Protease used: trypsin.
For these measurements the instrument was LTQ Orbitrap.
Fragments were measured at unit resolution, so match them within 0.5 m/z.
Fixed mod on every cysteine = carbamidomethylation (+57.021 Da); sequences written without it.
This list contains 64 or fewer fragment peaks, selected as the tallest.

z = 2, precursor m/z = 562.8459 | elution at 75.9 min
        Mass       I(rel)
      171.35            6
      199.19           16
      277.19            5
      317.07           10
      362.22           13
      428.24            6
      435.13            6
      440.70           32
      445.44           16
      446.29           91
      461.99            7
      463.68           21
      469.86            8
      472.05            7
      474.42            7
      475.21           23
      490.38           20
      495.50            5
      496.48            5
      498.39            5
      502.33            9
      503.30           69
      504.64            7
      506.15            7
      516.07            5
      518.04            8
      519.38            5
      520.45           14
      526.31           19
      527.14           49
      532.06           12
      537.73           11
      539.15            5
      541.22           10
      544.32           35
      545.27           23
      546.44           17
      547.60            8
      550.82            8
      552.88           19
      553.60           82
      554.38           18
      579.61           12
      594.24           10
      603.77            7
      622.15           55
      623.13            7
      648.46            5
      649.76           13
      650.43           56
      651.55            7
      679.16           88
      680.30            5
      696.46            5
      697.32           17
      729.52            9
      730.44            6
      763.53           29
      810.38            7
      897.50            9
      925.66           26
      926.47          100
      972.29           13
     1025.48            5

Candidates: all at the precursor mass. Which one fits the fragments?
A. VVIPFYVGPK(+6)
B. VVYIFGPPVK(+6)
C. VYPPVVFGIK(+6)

Choice B (VVYIFGPPVK(+6)). Matching b and y ions: 5 for A, 13 for B and 3 for C.

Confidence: 0.99
Labelled peaks:
y4	446.29
y5	503.30
y6	650.43
y7	763.53
y8	926.47
y8²⁺	463.68
y9	1025.48
b2	199.19
b3	362.22
b4	475.21
b5	622.15
b6	679.16
b9	972.29
y4-H2O	428.24
prec-H2O²⁺	553.60
b5 iso1	623.13
y6 iso1	651.55
b6 iso1	680.30